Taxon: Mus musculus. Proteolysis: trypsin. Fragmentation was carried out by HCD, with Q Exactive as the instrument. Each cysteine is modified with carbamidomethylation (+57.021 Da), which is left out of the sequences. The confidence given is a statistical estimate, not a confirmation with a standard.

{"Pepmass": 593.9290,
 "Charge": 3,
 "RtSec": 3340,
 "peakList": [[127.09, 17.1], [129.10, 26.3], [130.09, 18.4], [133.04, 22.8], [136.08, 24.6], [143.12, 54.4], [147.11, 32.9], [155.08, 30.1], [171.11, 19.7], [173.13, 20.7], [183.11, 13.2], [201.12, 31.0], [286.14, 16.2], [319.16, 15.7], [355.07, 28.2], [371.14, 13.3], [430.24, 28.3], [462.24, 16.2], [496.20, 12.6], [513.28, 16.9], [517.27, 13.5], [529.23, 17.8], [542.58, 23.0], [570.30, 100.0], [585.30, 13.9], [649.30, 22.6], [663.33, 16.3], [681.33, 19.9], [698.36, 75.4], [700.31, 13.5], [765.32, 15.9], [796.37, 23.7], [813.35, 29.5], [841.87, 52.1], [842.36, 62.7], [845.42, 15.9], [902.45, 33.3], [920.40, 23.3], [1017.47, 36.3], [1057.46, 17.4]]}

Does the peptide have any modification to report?
None to report.

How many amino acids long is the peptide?
Its length is 15 residues.

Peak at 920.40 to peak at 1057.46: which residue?
Subtraction gives 137.06, which matches the residue mass of histidine (H) (137.06).

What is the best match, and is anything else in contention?
PGPEDNLHDQCSPWK [0.99]

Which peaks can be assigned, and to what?
| m/z | ion |
|---|---|
| 127.09 | a2 |
| 129.10 | y1-18 |
| 130.09 | y1-17 |
| 133.04 | Imm-C(cam) |
| 147.11 | y1 |
| 155.08 | b2 |
| 430.24 | y3 |
| 496.20 | b5 |
| 517.27 | y4 |
| 529.23 | y8^2 |
| 542.58 | y13^3 |
| 700.31 | y11^2 |
| 813.35 | y13^2 |
| 841.87 | y14^2 |
| 842.36 | b8-18 |
| 920.40 | y7 |
| 1057.46 | y8 |